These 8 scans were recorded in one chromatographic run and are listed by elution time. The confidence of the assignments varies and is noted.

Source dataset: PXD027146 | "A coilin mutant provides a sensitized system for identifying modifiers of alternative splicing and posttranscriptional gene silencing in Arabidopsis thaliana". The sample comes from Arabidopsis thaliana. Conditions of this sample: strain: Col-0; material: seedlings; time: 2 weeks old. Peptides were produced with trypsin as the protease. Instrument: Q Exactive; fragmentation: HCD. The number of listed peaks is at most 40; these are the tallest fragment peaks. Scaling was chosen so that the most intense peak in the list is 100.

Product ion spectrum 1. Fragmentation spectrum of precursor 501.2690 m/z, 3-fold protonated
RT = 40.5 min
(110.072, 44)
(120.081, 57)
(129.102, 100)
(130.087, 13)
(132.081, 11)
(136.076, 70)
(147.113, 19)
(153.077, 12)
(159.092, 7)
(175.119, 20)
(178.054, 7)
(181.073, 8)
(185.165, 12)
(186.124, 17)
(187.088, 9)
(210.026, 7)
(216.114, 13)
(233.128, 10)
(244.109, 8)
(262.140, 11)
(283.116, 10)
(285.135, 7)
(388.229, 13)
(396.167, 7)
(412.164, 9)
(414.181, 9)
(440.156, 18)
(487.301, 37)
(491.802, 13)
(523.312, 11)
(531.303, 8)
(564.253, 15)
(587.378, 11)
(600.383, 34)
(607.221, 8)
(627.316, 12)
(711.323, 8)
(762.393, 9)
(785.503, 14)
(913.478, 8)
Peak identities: 175.119 y1 +R, 388.229 y3 +NV, 487.301 y4 +V, 600.383 y5 +I, 785.503 y7 +GK, 523.312 y9²⁺ +PY, 181.073 b1 +[Carbamyl]-H, 153.077 a1, 186.124 internal GK, 110.072 Imm-H, 120.081 Imm-F, 136.076 Imm-Y
Candidate sequences: {"[Carbamyl]-HFEPYGKIVNVR": "weak, 40%", "HFEPYGK[Carbamyl]IVNVR": "very weak, 10%"}
The fragments leave the site open.

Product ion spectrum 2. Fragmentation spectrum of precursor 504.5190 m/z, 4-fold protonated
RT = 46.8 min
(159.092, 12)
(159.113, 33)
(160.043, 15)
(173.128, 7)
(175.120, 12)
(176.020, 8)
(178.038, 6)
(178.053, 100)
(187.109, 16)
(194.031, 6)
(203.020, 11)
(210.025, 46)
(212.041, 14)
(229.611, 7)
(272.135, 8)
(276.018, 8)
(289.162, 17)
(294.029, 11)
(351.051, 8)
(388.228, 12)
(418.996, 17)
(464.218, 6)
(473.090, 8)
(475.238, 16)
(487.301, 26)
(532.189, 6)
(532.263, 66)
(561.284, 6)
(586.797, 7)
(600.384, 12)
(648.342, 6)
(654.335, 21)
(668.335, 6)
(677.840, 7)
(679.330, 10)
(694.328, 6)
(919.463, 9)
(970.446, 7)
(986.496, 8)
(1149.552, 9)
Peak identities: 175.120 y1 +R, 388.228 y3 +NV, 487.301 y4 +V, 600.384 y5 +I, 694.328 b5, 970.446 b7 +FE
Candidate sequences: {"[Carbamyl]-DLERHFEPYGKIVNVR": "very weak, 25%"}

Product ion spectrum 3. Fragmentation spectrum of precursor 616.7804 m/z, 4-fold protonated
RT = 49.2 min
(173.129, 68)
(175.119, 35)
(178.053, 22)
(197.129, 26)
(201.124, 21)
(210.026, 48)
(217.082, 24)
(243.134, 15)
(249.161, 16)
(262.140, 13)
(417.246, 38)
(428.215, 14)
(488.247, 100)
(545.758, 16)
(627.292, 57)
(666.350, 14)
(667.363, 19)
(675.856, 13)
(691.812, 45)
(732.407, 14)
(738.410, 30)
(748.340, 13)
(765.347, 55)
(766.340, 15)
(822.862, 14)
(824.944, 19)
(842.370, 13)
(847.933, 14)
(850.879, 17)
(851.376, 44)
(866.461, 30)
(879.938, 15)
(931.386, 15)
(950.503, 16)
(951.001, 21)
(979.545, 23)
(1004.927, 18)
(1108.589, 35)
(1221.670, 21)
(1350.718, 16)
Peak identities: 175.119 y1 +R, 417.246 y3 +LE, 748.340 y6 +ESD, 488.247 y8²⁺ +AR, 545.758 y9²⁺ +D, 627.292 y10²⁺ +Y, 691.812 y11²⁺ +E, 765.347 y12²⁺ +F, 822.862 y13²⁺ +N[Deamidated], 851.376 y14²⁺ +G, 931.386 y15²⁺ +C[Carbamidomethyl], 1004.927 y16²⁺ +F, 842.370 y14-H2O²⁺, 197.129 internal PV, 217.082 internal ES, 243.134 internal LE
Candidate sequences: {"MKPVFC[Carbamidomethyl]GN[Deamidated]FEYDARESDLER": "very strong, 98%"}
Molecular formula: C106H158N28O36S2; Matched intensity: 50%; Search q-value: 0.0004; Residues whose order the peaks leave open: M1-V4, A13-R14, E15-D17, L18-E19

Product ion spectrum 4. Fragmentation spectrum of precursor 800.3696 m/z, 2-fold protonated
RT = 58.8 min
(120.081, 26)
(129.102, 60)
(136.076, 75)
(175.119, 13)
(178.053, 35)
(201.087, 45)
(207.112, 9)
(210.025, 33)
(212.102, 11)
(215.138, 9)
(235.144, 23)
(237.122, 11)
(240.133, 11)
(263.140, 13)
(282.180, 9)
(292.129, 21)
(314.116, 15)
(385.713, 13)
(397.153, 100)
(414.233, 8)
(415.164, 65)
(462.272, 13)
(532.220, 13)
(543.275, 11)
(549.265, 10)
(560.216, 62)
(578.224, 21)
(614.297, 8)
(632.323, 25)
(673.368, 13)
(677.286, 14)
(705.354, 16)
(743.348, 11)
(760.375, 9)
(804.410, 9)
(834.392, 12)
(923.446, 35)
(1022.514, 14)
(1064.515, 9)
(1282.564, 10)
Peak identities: 632.323 y6, 760.375 y7 +Q, 923.446 y8 +Y, 1022.514 y9 +V, 314.116 b3 +C[Pyro-carbamidomethyl]GL, 415.164 b4 +T, 578.224 b5 +Y, 677.286 b6 +V, 1282.564 b11, 201.087 y2-H2O, 743.348 y7-NH3, 397.153 b4-H2O, 560.216 b5-H2O, 215.138 internal LT, 235.144 internal YV-CO, 263.140 internal YV, 292.129 internal YQ, 414.233 internal KEGV, 549.265 internal YQKE, 136.076 Imm-Y
Candidate sequences: {"C[Pyro-carbamidomethyl]GLTYVYQKEGVEA": "moderate, 70%"}

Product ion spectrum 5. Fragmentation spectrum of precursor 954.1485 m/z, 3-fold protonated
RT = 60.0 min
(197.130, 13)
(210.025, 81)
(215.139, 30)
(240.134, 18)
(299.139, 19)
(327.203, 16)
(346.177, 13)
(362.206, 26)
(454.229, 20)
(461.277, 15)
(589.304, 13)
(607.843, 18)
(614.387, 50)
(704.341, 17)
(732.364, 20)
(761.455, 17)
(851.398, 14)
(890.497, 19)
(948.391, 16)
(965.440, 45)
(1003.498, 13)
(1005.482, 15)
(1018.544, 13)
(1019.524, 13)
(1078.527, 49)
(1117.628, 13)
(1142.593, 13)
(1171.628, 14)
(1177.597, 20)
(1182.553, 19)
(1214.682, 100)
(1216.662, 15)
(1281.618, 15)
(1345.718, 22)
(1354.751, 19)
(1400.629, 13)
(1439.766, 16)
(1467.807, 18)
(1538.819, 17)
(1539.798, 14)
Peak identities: 614.387 y5, 761.455 y6 +F, 890.497 y7 +E, 1117.628 y9 +VQ, 1214.682 y10 +P, 607.843 y10²⁺, 1345.718 y11 +M, 1400.629 b12, 346.177 b3-H2O, 454.229 internal PVQE
Candidate sequences: {"ISYYDPDSKMVTLMPVQEFPIEKK via the M+2 peak": "strong, 90%"}
Molecular formula: C131H204N28O39S2; Matched intensity: 31%; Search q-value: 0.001; Residues whose order the peaks leave open: I1-T12, V16-Q17, P20-K24

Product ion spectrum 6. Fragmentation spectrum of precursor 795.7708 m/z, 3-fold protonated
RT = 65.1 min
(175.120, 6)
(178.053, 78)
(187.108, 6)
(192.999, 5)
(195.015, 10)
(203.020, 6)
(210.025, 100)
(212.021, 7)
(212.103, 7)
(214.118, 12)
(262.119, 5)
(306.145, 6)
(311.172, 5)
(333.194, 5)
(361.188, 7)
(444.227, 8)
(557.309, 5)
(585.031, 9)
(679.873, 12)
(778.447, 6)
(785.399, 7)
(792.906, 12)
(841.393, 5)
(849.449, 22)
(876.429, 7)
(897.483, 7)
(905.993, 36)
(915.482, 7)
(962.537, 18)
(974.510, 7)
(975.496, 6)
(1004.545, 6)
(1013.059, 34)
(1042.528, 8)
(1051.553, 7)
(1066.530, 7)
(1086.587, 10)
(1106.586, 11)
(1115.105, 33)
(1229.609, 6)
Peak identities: 1042.528 y9, 792.906 y14²⁺, 849.449 y15²⁺ +L, 905.993 y16²⁺ +I, 962.537 y17²⁺ +I, 1013.059 y18²⁺ +T, 1086.587 y19²⁺ +F, 1115.105 y20²⁺ +G, 214.118 b2 +[Carbamyl]-LG, 361.188 b3 +F, 897.483 y16-NH3²⁺, 1004.545 y18-NH3²⁺, 1106.586 y20-NH3²⁺, 444.227 b4-H2O, 557.309 b5-H2O, 333.194 a3, 187.108 internal SV, 306.145 internal GFT
Candidate sequences: {"[Carbamyl]-LGFTIILLTGRDEGHRSVTEK": "weak, 40%"}

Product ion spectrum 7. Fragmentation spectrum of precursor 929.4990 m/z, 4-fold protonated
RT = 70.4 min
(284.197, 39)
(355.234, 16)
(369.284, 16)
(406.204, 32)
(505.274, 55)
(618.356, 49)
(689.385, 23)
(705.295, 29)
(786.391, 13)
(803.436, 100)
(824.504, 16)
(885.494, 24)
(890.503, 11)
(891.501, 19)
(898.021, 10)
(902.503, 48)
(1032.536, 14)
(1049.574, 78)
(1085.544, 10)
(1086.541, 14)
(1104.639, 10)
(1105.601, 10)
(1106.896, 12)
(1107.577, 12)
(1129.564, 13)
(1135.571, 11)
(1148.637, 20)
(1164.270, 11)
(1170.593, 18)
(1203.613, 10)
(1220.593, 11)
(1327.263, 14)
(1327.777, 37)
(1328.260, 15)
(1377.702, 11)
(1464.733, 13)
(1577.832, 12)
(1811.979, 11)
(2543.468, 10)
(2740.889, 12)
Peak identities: 406.204 y4, 505.274 y5 +V, 618.356 y6 +L, 689.385 y7 +A, 803.436 y8 +N, 902.503 y9 +V, 1049.574 y10 +F, 1148.637 y11 +V, 1377.702 y13 +ND, 1464.733 y14 +S, 1577.832 y15 +L, 284.197 b3 +LIG, 1032.536 y10-NH3, 355.234 internal IGLA
Candidate sequences: {"LIGLAGETNIQGEEQKKLDVLSNDVFVNALVSSGR via the M+1 peak": "moderate, 80%"}

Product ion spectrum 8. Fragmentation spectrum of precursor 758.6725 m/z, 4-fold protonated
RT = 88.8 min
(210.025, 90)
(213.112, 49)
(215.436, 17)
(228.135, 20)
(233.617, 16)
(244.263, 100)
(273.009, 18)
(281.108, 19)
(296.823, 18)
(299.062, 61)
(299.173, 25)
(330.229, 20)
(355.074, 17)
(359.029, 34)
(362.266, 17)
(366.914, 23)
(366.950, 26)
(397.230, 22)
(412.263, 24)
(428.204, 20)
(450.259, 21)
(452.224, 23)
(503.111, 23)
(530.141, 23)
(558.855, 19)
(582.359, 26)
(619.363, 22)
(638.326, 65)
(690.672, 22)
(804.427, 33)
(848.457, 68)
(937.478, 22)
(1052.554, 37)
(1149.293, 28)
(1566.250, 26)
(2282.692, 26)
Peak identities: 452.224 y3 +YNR, 638.326 y5 +SV, 848.457 y7 +PI, 1052.554 y9 +GF, 804.427 y14²⁺, 412.263 b5, 299.173 internal NLA
Candidate sequences: {"IGLAGLAVMGQNLALNIAEKGFPISVYNR via the M+2 peak": "weak, 55%"}